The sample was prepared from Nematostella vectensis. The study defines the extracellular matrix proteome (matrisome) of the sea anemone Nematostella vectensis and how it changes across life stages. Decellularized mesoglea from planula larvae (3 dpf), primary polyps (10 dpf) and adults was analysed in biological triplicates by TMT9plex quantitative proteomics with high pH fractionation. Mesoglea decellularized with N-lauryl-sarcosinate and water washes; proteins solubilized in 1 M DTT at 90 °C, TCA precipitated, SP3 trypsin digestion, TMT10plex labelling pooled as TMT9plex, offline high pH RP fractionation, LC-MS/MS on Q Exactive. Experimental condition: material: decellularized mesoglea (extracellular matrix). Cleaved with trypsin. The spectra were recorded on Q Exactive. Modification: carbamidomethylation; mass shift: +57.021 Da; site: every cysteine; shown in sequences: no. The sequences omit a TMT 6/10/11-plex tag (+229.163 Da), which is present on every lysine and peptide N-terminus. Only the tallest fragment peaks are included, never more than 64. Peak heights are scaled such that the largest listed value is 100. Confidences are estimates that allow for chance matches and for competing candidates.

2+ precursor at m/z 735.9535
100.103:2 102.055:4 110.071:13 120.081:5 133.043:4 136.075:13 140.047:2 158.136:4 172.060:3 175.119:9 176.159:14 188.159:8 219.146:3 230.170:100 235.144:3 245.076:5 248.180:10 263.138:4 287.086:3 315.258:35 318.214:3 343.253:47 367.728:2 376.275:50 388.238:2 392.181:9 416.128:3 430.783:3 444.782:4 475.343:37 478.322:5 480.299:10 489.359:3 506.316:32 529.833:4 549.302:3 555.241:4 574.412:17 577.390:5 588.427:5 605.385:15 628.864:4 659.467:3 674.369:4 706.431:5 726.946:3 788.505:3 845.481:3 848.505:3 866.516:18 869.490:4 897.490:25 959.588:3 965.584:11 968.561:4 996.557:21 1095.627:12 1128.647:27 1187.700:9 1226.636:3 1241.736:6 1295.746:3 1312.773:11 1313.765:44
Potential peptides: {"IYVEYVVK": "99%"}
Share of listed intensity explained: 69%
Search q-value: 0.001
Protein: Trafficking protein particle complex subunit (NEMVEDRAFT_v1g237292, A7SIV9)
Position in protein: 104-111
Matched peaks:
100.103 2 ?
102.055 4 imm(E)
110.071 13 ?
120.081 5 ?
133.043 4 ?
136.075 13 imm(Y)
140.047 2 ?
158.136 4 ?
172.060 3 ?
175.119 9 ?
176.159 14 ?
188.159 8 ?
219.146 3 ?
230.170 100 cleaved tag
235.144 3 internal-YV-CO
245.076 5 ?
248.180 10 ?
263.138 4 internal-YV
287.086 3 ?
315.258 35 a(1)
318.214 3 ?
343.253 47 b(1)
367.728 2 ?
376.275 50 y(1)
388.238 2 ?
392.181 9 internal-YVE
416.128 3 ?
430.783 3 ?
444.782 4 ?
475.343 37 y(2)
478.322 5 a(2)
480.299 10 ?
489.359 3 ?
506.316 32 b(2)
529.833 4 ?
549.302 3 ?
555.241 4 internal-YVEY
574.412 17 y(3)
577.390 5 a(3)
588.427 5 ?
605.385 15 b(3)
628.864 4 ?
659.467 3 ?
674.369 4 ?
706.431 5 ?
726.946 3 parent-H2O++
788.505 3 ?
845.481 3 ?
848.505 3 y(5)-H2O
866.516 18 y(5)
869.490 4 a(5)
897.490 25 b(5)
959.588 3 ?
965.584 11 y(6)
968.561 4 a(6)
996.557 21 b(6)
1095.627 12 b(7)
1128.647 27 y(7)
1187.700 9 ?
1226.636 3 ?
1241.736 6 ?
1295.746 3 ?
1312.773 11 ?
1313.765 44 ?